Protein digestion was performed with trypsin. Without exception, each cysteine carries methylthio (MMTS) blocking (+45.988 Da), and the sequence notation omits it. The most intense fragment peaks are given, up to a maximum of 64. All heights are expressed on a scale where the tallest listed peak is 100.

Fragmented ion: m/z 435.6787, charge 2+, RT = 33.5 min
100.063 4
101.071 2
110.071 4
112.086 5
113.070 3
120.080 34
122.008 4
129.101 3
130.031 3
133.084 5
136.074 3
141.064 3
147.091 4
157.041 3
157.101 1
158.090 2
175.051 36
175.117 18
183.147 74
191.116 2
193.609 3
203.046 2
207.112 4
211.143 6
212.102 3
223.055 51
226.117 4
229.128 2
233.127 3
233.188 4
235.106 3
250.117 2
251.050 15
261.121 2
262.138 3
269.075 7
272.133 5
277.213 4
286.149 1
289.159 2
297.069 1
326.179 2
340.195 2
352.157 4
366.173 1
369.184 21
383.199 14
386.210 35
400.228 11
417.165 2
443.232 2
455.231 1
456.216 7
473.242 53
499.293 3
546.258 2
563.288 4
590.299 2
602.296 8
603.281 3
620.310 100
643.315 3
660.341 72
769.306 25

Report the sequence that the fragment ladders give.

With m/z 435.6787 and charge 2+, the precursor has a neutral mass of 869.343 Da.

Stepping through the y ions from the C-terminus, beginning from water plus a proton (19.018):
y1 175.117: +156.099 = R
y2 289.159: +114.042 = N
y3 386.210: +97.051 = P
y4 473.242: +87.032 = S
y5 620.310: +147.068 = F
y6 769.306: +148.996 = C(+45.99)
From the final y ion to the full peptide (MH+): 101.04 = T

matched_peptide = TCFSPNR; calculated_mass = 869.352 Da.

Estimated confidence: 99%
Peak identities:
112.086	imm(R-NH3)
120.080	imm(F)
158.090	y1-NH3
175.117	y1
207.112	FS-CO internal
212.102	PN internal
223.055	a2
235.106	FS internal
251.050	b2
269.075	CF-CO internal
272.133	y2-NH3
289.159	y2
297.069	CF internal
369.184	y3-NH3
386.210	y3
455.231	y4-H2O
456.216	y4-NH3
473.242	y4
602.296	y5-H2O
603.281	y5-NH3
620.310	y5
769.306	y6